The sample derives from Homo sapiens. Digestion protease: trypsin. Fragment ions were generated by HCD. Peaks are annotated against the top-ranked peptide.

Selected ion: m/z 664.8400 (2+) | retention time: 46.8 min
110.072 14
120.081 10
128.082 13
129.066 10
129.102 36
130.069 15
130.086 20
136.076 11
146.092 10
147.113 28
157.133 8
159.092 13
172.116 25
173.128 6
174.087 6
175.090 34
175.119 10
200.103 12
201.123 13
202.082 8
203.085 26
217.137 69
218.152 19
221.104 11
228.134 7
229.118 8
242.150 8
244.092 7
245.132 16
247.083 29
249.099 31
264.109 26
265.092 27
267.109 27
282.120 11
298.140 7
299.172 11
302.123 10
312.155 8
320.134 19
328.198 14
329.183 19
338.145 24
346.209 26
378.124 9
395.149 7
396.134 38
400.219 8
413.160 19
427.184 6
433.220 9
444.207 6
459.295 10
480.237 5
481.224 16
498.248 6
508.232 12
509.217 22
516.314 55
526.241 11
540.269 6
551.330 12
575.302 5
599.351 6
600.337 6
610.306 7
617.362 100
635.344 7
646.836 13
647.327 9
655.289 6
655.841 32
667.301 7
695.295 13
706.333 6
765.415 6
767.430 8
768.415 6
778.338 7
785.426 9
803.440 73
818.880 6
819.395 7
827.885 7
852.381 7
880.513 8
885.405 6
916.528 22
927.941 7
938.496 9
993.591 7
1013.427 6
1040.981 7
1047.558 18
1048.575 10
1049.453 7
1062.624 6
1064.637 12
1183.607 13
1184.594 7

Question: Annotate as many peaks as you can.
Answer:
y6 617.362
y7 803.440
int(ML-CO) 217.137
y5 516.314
b3-NH3 396.134
y1-H2O 129.102
prec-H2O++ 655.841
y1 147.113
b2-NH3 265.092
y3 346.209
b2-H2O 264.109
b4-NH3 509.217
y8 916.528
y1-NH3 130.086
y3-NH3 329.183
y2 218.152
b3 413.160
y9 1047.558
int(ML) 245.132
y3-H2O 328.198
imm. H 110.072
y2-NH3 201.123
b5-NH3 695.295
imm. W 159.092
int(QA) 200.103
b4-H2O 508.232
b2 282.120
b4 526.241
int(GIQ) 299.172
y4 459.295
y7-H2O 785.426
int(TGIQ) 400.219
int(IQ) 242.150
b7-H2O 852.381
b3-H2O 395.149
b7-NH3++ 427.184
y6-NH3 600.337
y6-H2O 599.351
a4 498.248

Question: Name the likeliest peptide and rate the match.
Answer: QH(ox)MLWTGIQAK (good); or QHM(ox)LWTGIQAK (speculative)

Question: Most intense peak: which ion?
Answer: At m/z 617.362 the ion is y6, which denotes the last 6 residues (TGIQAK), charge 1+.

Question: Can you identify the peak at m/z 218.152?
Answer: That's y2 at m/z 218.152, in other words the last 2 residues (AK), charge 1+.

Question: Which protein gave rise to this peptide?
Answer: DNA-directed RNA polymerase III subunit RPC5 (POLR3E, Q9NVU0), residues 419 to 429.

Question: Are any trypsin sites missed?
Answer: No site was missed.